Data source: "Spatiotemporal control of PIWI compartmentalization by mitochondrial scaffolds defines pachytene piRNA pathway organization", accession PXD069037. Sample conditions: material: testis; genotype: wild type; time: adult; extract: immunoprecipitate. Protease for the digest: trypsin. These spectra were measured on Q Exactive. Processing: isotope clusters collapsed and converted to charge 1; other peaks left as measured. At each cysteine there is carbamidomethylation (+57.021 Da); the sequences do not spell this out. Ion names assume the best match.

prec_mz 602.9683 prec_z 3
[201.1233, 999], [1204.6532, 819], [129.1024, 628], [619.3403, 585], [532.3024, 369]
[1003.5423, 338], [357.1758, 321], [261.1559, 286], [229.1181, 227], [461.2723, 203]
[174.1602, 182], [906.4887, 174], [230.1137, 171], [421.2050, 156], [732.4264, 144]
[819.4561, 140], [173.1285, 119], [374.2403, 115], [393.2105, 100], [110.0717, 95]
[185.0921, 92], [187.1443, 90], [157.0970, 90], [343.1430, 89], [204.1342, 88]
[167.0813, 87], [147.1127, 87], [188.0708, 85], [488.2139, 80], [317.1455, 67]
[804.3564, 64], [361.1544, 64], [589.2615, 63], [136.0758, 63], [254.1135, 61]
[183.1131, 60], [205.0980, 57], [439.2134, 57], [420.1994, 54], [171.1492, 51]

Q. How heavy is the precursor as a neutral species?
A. 1805.883 Da [(m/z − 1.00728) × 3].

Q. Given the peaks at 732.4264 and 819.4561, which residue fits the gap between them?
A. Gap 87.0297: serine (S), residue mass 87.0320.

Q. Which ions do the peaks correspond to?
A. 129.10 (y1-H2O+) | 147.11 (y1+) | 157.10 (SP-CO internal) | 167.08 (SP-H2O internal) | 185.09 (SP internal) | 201.12 (a2+) | 204.13 (y2+) | 229.12 (b2+) | 230.11 (TQ internal) | 261.16 (y3+) | 317.15 (TQS internal) | 343.14 (QMT-H2O internal) | 357.18 (b3+) | 361.15 (QMT internal) | 374.24 (y4+) | 461.27 (y5+) | 488.21 (b4+) | 589.26 (b5+) | 619.34 (y7+) | 732.43 (y8+) | 804.36 (b7+) | 819.46 (y9+) | 906.49 (y10+) | 1003.54 (y11+)

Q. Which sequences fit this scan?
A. DIQMTQSPSSLSASLGGK
Estimated confidence: 99%

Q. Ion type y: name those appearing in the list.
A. y1, y2, y3, y4, y5, y7, y8, y9, y10 and y11.

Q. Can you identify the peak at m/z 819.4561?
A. The ion observed at m/z 819.4561 is y9+. It represents the last 9 residues (SLSASLGGK), charge 1+.

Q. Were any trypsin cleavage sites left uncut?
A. Zero.